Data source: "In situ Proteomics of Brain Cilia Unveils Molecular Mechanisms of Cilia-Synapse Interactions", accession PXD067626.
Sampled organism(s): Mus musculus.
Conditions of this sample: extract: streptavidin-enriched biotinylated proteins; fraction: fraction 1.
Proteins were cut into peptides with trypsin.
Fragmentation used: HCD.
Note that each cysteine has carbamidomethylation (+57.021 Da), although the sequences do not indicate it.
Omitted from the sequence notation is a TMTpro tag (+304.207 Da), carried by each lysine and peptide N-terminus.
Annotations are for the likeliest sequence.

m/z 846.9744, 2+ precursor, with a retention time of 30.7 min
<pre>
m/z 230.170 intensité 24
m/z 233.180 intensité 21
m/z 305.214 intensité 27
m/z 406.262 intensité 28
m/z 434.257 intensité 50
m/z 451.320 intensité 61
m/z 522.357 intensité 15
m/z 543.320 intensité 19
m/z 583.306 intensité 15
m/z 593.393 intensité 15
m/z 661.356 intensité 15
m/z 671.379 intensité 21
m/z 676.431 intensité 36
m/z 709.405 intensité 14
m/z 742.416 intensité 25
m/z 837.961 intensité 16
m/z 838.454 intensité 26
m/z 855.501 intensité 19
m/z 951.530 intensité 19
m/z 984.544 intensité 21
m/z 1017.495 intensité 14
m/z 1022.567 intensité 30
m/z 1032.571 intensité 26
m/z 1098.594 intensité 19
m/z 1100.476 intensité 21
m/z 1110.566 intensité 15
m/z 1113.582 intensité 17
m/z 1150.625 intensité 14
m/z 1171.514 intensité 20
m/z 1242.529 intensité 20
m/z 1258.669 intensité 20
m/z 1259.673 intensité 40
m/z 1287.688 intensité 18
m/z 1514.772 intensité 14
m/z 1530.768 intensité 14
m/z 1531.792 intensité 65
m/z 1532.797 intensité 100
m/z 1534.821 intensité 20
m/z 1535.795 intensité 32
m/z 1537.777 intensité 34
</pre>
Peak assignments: y(1) +K = 451.320, y(3) +EE = 709.405, y(4) +E = 838.454, y(5) +L = 951.530, y(6) +A = 1022.567, y(7) +Q = 1150.625, y(8) +H = 1287.688, b(1) +T = 406.262, b(2) +H = 543.320, b(3) +Q = 671.379, b(4) +A = 742.416, b(5) +L = 855.501, b(6) +E = 984.544, b(7) +E = 1113.582, precursor-18(2+) = 837.961, cleaved tag = 305.214
Candidates, best first:
* THQALEEEK (prob. 99%)
Mods: only the fixed ones | Molecular formula: C61[13C]14H123N15[15N]4O24 | Error: +0.2 ppm | Bonds covered: 8 of 8 | Source protein: Guanylate cyclase soluble subunit alpha-2 (Gucy1a2, F8VQK3) | Protein's organism: Mus musculus